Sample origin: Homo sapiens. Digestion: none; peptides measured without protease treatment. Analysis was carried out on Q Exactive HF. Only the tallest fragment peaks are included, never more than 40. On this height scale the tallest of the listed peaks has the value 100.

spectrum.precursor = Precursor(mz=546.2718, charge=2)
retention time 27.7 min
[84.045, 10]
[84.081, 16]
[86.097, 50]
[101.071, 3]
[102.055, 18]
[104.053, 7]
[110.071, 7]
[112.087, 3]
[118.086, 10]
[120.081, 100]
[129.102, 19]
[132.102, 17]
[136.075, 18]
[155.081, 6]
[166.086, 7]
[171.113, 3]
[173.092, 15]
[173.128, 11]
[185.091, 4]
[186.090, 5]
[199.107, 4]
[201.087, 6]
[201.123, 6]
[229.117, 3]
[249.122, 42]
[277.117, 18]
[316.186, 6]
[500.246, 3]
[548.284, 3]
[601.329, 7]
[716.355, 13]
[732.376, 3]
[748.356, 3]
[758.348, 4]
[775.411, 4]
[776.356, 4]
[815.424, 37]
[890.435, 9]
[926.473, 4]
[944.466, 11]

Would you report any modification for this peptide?
No.

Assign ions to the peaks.
132.102 y1 +L, 316.186 y3 +PS, 601.329 y5 +RE, 716.355 y6 +D, 815.424 y7 +V, 944.466 y8 +E, 277.117 b2 +FE, 776.356 b6, 201.123 y2-H2O, 758.348 b6-H2O, 249.122 a2, 748.356 a6, 185.091 internal PS, 229.117 internal EV, 500.246 internal EVDR, 84.045 imm. E-H2O, 86.097 imm. L/I, 102.055 imm. E, 112.087 imm. R-NH3, 120.081 imm. F

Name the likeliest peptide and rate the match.
FEVDREPSL (confidence 99%)

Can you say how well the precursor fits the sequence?
Calculated m/z 546.2720 implies an error of -0.4 ppm.

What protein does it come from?
General transcription factor 3C polypeptide 1 (GTF3C1, Q12789), residues 1195 to 1203.